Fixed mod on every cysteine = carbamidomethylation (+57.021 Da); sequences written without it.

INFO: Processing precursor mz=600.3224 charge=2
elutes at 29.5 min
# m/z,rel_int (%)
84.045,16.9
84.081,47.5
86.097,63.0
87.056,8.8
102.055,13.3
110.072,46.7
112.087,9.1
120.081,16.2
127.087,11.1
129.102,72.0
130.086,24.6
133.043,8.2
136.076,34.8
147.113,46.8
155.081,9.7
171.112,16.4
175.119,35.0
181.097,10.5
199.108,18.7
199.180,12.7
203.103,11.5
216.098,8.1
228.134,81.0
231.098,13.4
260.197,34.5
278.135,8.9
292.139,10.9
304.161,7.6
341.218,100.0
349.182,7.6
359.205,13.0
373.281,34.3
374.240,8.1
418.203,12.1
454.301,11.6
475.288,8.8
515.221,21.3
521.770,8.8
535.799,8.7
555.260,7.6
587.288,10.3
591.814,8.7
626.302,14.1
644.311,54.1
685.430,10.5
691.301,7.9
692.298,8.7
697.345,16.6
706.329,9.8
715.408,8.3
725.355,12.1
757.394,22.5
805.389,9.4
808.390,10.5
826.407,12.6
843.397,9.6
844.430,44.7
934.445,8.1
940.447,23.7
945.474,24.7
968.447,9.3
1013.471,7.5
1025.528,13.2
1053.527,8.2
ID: ENRDPITNLK (0.99)
Modifications: none | Molecular formula: C50H86N16O18 | Calculated mass: 1198.6306 Da | Mass error: -0.3 ppm | Share of listed intensity explained: 37% | Cleavages seen: 6 of 9 | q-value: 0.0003 | From protein: pyruvate dehydrogenase (acetyl-transferring) (DPMN_043277, A0A9D4HXP1) | Order not fixed by the main ion series: N2-D4, P5-I6
Fragment ions:
| m/z | ion |
|---|---|
| 147.113 | y1 |
| 260.197 | y2 |
| 374.240 | y3 |
| 475.288 | y4 |
| 685.430 | y6 |
| 535.799 | y9^2+ |
| 515.221 | b4 |
| 725.355 | b6 |
| 826.407 | b7 |
| 940.447 | b8 |
| 1053.527 | b9 |
| 129.102 | y1-H2O |
| 130.086 | y1-NH3 |
| 808.390 | b7-H2O |
| 102.055 | a1 |
| 216.098 | a2 |
| 591.814 | p-NH3^2+ |
| 84.045 | immonium E-H2O |
| 84.081 | immonium K-NH3 |
| 86.097 | immonium L/I |
| 87.056 | immonium N |
| 112.087 | immonium R-NH3 |

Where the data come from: The material is from Dreissena polymorpha. The peptides result from digestion with trypsin. The mass spectrometer was Q Exactive.